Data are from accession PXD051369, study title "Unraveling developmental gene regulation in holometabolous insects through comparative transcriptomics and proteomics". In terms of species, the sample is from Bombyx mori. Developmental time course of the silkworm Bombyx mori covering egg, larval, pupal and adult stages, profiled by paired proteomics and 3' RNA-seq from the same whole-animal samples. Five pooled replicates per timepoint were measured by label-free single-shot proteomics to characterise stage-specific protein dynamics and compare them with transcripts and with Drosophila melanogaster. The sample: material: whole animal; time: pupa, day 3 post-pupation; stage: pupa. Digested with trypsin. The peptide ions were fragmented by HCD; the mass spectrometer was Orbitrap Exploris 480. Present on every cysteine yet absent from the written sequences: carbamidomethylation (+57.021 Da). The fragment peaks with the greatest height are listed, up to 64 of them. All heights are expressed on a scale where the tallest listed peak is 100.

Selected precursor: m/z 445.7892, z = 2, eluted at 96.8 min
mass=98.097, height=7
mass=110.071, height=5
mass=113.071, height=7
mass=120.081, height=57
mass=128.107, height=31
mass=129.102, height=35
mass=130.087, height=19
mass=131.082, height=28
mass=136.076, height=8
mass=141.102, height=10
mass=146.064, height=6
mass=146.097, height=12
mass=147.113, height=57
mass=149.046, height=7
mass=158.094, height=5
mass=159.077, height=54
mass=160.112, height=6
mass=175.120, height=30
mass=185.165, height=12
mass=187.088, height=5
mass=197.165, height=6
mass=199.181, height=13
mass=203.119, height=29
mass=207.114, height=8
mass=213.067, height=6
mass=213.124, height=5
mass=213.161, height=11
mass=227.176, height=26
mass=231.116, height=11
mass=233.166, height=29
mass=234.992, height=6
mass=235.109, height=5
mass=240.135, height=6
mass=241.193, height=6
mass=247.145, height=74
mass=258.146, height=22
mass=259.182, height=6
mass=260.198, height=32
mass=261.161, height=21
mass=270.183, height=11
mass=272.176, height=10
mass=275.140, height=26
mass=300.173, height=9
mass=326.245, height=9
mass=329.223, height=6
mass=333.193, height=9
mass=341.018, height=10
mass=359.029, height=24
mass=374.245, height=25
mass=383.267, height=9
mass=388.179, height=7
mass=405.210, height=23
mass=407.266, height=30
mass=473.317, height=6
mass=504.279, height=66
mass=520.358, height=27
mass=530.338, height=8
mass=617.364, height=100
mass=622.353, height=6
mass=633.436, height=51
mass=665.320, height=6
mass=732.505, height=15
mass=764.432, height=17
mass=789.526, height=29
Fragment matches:
* 147.11 = y1
* 260.20 = y2
* 407.27 = y3
* 633.44 = y5
* 732.51 = y6
* 789.53 = y7
* 159.08 = b2
* 258.15 = b3
* 129.10 = y1-H2O
* 130.09 = y1-NH3
* 240.14 = b3-H2O
* 131.08 = a2
* 270.18 = GVL internal
* 326.25 = VLL internal
* 374.25 = LLF internal
* 383.27 = GVLL internal
* 473.32 = VLLF internal
* 120.08 = imm F
Peptide matches: {"TGVLLFIK": "99%"}
PTMs: none
Formula: C44H75N9O10
Calculated mass: 889.5637 Da
Explained intensity: 39%
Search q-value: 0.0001
From protein: Globin domain-containing protein (A0A8R2M3G2)
Location: 52-59
Protein's organism: Bombyx mori
Observed mass: 889.564 Da